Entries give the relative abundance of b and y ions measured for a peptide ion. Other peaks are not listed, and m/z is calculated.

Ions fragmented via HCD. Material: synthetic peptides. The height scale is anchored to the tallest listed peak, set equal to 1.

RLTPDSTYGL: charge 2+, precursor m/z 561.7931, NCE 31
moz=132.102 intensity=0.36 ion=y1,
moz=189.123 intensity=0.60 ion=y2,
moz=270.192 intensity=0.05 ion=b2,
moz=352.187 intensity=0.11 ion=y3,
moz=371.240 intensity=0.16 ion=b3,
moz=583.320 intensity=0.30 ion=b5,
moz=670.352 intensity=0.17 ion=b6,
moz=771.400 intensity=1.00 ion=b7,
moz=934.463 intensity=0.61 ion=b8,
moz=991.484 intensity=0.50 ion=b9

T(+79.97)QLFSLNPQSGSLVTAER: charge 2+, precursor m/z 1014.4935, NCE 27
moz=175.119 intensity=0.05 ion=y1,
moz=304.162 intensity=0.04 ion=y2,
moz=310.080 intensity=0.06 ion=b2,
moz=375.199 intensity=0.08 ion=y3,
moz=423.164 intensity=0.12 ion=b3,
moz=476.246 intensity=0.19 ion=y4,
moz=572.801 intensity=0.02 ion=y11(2+),
moz=575.315 intensity=0.08 ion=y5,
moz=688.399 intensity=0.04 ion=y6,
moz=775.431 intensity=0.04 ion=y7,
moz=803.415 intensity=0.05 ion=y15(2+),
moz=832.452 intensity=0.13 ion=y8,
moz=919.484 intensity=0.10 ion=y9,
moz=1047.543 intensity=0.05 ion=y10,
moz=1144.596 intensity=1.00 ion=y11,
moz=1258.639 intensity=0.44 ion=y12,
moz=1371.723 intensity=0.08 ion=y13,
moz=1458.755 intensity=0.18 ion=y14,
moz=1605.823 intensity=0.14 ion=y15

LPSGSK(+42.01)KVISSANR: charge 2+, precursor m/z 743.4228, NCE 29
moz=175.119 intensity=0.04 ion=y1,
moz=211.144 intensity=0.05 ion=b2,
moz=355.198 intensity=0.02 ion=b4,
moz=360.199 intensity=0.01 ion=y3,
moz=442.230 intensity=0.02 ion=b5,
moz=447.231 intensity=0.04 ion=y4,
moz=522.812 intensity=0.01 ion=y9(2+),
moz=534.263 intensity=0.13 ion=y5,
moz=594.838 intensity=0.12 ion=y11(2+),
moz=612.335 intensity=0.04 ion=b6,
moz=638.354 intensity=0.23 ion=y12(2+),
moz=647.347 intensity=0.17 ion=y6,
moz=686.881 intensity=1.00 ion=y13(2+),
moz=740.430 intensity=0.06 ion=b7,
moz=746.416 intensity=0.21 ion=y7,
moz=839.499 intensity=0.06 ion=b8,
moz=874.510 intensity=0.15 ion=y8,
moz=952.583 intensity=0.06 ion=b9,
moz=1044.616 intensity=0.05 ion=y9,
moz=1131.648 intensity=0.04 ion=y10,
moz=1188.670 intensity=0.05 ion=y11,
moz=1275.702 intensity=0.19 ion=y12,
moz=1372.754 intensity=0.02 ion=y13

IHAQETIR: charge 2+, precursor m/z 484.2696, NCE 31
moz=175.119 intensity=0.06 ion=y1,
moz=251.150 intensity=0.37 ion=b2,
moz=322.187 intensity=0.08 ion=b3,
moz=389.251 intensity=0.04 ion=y3,
moz=427.728 intensity=0.91 ion=y7(2+),
moz=518.293 intensity=0.05 ion=y4,
moz=646.352 intensity=0.22 ion=y5,
moz=680.336 intensity=0.01 ion=b6,
moz=717.389 intensity=1.00 ion=y6,
moz=854.448 intensity=0.05 ion=y7